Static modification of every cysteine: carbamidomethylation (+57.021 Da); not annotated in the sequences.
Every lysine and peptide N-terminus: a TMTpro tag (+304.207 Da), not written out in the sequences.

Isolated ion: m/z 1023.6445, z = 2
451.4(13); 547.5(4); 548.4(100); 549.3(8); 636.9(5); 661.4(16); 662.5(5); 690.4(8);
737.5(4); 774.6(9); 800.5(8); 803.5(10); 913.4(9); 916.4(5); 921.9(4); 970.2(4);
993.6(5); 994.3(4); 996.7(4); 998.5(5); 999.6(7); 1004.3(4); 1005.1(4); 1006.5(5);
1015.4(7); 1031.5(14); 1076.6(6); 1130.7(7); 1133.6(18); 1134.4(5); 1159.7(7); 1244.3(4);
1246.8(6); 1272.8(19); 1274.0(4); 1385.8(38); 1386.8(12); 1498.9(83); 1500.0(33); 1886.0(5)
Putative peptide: GSLQILDQLLLPK [very high]
Precursor mass error: -0.1 ppm
Cleavages seen: 9 of 12
Species: Homo sapiens
Neutral mass: 2045.274 Da
Ions assigned: y1 = 451.4, y2 = 548.4, y2+i = 549.3, y3 = 661.4, b4 = 690.4, y4 = 774.6, b5 = 803.5, b6 = 916.4, b7 = 1031.5, y7 = 1130.7, b8 = 1159.7, b9 = 1272.8, b10 = 1385.8, b10+i = 1386.8, b11 = 1498.9, b11+i = 1500.0

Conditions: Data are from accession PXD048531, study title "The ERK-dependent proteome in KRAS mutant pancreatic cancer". The sample was sourced from Homo sapiens. The study maps ERK-dependent protein and phosphosite changes in KRAS mutant pancreatic cancer cell lines treated with the selective ERK1/2 inhibitor SCH772984 or DMSO for 1 and 24 h. Each cell line forms one TMTpro 16-plex set (quadruplicates per condition and time), fractionated by high-pH reversed phase and analysed for global proteome and Fe-NTA/TiO2-enriched phosphoproteome. Urea lysis, reduction/alkylation, LysC/trypsin digestion, TMTpro 16-plex labelling, high-pH RP fractionation (24 proteome fractions; Fe-NTA then TiO2 phosphoenrichment), nanoLC C18 120 min on Orbitrap Fusion Lumos, SPS-MS3 for proteome, HCD MS2 for phosphoproteome. Sample details: material: cultured cells; health: pancreatic ductal adenocarcinoma (KRAS mutant); extract: total peptides (global proteome); multiplexed conditions: SCH772984 1 uM vs vehicle (DMSO), 1 h and 24 h; fraction: 8. The digesting enzyme was trypsin. Run on Orbitrap Fusion Lumos, fragmented with CID. Fragments were measured at unit resolution, so match them within 0.5 m/z.